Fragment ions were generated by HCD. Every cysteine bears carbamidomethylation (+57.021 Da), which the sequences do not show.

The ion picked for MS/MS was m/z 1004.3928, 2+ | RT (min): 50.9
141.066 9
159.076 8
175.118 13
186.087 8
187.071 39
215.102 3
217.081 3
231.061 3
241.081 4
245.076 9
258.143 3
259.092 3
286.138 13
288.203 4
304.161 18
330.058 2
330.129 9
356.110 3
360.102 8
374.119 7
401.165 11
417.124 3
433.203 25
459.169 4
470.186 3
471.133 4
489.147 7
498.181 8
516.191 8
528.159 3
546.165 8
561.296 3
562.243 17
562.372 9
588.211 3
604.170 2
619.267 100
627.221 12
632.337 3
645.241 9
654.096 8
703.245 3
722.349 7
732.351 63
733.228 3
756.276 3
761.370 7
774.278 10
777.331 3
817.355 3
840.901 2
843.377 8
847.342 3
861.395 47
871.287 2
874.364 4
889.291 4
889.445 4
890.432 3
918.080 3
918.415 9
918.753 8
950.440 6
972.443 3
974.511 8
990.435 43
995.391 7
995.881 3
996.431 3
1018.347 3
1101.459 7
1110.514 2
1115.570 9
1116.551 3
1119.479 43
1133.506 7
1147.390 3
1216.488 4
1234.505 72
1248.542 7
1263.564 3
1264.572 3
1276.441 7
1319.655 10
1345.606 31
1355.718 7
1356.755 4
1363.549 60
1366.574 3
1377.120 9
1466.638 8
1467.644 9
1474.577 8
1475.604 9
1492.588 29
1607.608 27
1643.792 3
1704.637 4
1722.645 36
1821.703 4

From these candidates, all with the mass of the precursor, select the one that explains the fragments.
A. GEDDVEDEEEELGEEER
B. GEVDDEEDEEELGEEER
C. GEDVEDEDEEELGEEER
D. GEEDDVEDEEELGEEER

Best fit: B

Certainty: 99%
Annotated peaks:
| m/z | ion |
|---|---|
| 619.27 | y5 |
| 1234.51 | y10 |
| 732.35 | y6 |
| 1363.55 | y11 |
| 861.40 | y7 |
| 990.44 | y8 |
| 1119.48 | y9 |
| 187.07 | b2 |
| 1722.65 | y14 |
| 1492.59 | y12 |
| 1607.61 | y13 |
| 433.20 | y3 |
| 304.16 | y2 |
| 562.24 | y4 |
| 175.12 | y1 |
| 286.14 | b3 |
| 627.22 | b6-H2O |
| 401.17 | b4 |
| 774.28 | b7 |
| 245.08 | internal DE |
| 330.13 | internal VDD |
| 645.24 | b6 |
| 1474.58 | y12-H2O |
| 516.19 | b5 |
| 159.08 | a2 |
| 498.18 | b5-H2O |
| 360.10 | internal DDE |
| 843.38 | y7-H2O |
| 489.15 | internal DDEE |
| 1276.44 | b11 |
| 995.39 | precursor-H2O++ |
| 374.12 | internal DEE |
| 1101.46 | y9-H2O |
| 1216.49 | y10-H2O |
| 459.17 | internal EVDD |
| 1821.70 | y15 |
| 241.08 | internal EE-H2O |
| 231.06 | internal DD |
| 215.10 | internal VD |
| 259.09 | internal EE |
| 1147.39 | b10 |
| 356.11 | internal DEE-H2O |
| 995.88 | precursor-NH3++ |
| 258.14 | a3 |
| 1018.35 | b9 |
| 217.08 | internal DE-CO |
| 871.29 | b8-H2O |